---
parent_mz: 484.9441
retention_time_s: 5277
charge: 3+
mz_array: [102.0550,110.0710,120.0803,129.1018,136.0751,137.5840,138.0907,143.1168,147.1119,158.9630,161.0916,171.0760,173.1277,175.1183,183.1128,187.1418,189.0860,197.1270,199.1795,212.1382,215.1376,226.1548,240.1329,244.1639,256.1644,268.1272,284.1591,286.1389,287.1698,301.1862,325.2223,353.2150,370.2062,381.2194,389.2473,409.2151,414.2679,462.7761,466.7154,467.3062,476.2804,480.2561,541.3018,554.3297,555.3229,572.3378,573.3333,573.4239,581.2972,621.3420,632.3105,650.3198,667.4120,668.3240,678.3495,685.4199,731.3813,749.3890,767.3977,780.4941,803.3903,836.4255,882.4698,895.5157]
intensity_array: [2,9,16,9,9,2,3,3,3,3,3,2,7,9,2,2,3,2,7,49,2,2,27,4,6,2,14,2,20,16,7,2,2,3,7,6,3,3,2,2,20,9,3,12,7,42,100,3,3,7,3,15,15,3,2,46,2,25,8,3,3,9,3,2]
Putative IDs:
1. ASLHATSVLPSTIR | 99%
Molecular formula: C63H109N19O20 | Calculated monoisotopic mass: 1451.8096 Da | Mass error: +0.6 ppm | Cleavages seen: 9 of 13 | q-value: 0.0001 | Protein match: Arrestin-related trafficking adapter 6 (ALY1, P36117) | Residues: 785-798
Peak annotations: 175.1183 [y1 +R]; 389.2473 [y3 +TI]; 476.2804 [y4 +S]; 573.3333 [y5 +P]; 287.1698 [y5++]; 409.2151 [b4]; 480.2561 [b5 +A]; 581.2972 [b6 +T]; 668.3240 [b7 +S]; 767.3977 [b8 +V]; 555.3229 [y5-H2O]; 650.3198 [b7-H2O]; 749.3890 [b8-H2O]; 244.1639 [a3]; 381.2194 [a4]; 268.1272 [internal-PST-H2O]; 286.1389 [internal-PST]; 110.0710 [immonium H]

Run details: Sample source (organism): Saccharomyces cerevisiae. Peptides were generated by digestion with trypsin. Which instrument? Q Exactive.